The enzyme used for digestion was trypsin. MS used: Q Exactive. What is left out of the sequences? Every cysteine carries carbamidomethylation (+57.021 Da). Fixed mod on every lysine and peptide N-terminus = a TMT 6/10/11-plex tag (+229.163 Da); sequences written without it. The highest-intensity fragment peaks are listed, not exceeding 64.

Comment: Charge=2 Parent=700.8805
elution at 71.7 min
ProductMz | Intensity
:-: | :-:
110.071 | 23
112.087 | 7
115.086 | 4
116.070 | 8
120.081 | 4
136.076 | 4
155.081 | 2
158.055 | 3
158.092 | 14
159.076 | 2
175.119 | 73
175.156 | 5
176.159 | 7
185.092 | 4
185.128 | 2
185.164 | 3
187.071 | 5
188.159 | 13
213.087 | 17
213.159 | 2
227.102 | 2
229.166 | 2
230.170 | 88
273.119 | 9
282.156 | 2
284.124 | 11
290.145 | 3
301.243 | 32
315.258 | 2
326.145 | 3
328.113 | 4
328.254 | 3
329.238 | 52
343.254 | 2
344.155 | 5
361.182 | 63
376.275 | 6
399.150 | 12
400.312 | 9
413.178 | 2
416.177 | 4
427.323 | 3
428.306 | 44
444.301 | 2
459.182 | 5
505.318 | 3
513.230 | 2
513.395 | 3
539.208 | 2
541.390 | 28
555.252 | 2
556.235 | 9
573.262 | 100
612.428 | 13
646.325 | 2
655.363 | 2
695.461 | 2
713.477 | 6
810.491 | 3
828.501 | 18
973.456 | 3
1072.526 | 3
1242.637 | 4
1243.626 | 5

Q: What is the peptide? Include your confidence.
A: VVLATDPDADR (very high)

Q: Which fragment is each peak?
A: 573.262 y5 | 230.170 tag ion | 175.119 y1 | 361.182 y3 | 329.238 b1 | 428.306 b2 | 301.243 a1 | 541.390 b3 | 828.501 b6 | 213.087 int DP | 158.092 y1-NH3 | 612.428 b4 | 399.150 int DPDA | 284.124 int PDA | 556.235 y5-NH3 | 273.119 y2-NH3 | 400.312 a2 | 112.087 Imm-R-NH3 | 713.477 b5 | 459.182 y4-NH3 | 187.071 int DA | 344.155 y3-NH3 | 185.092 int DP-CO | 328.113 int DPD | 1072.526 y10 | 973.456 y9 | 513.395 a3 | 810.491 b6-H2O | 185.164 int VL-CO | 290.145 y2 | 555.252 y5-H2O | 159.076 int DA-CO | 213.159 int VL | 695.461 b5-H2O | 185.128 int LA

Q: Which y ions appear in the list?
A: y1, y2, y3, y5, y9 and y10.

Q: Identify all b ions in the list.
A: b1, b2, b3, b4, b5 and b6.

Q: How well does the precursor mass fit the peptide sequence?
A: Computed m/z 700.8828, giving -3.2 ppm error.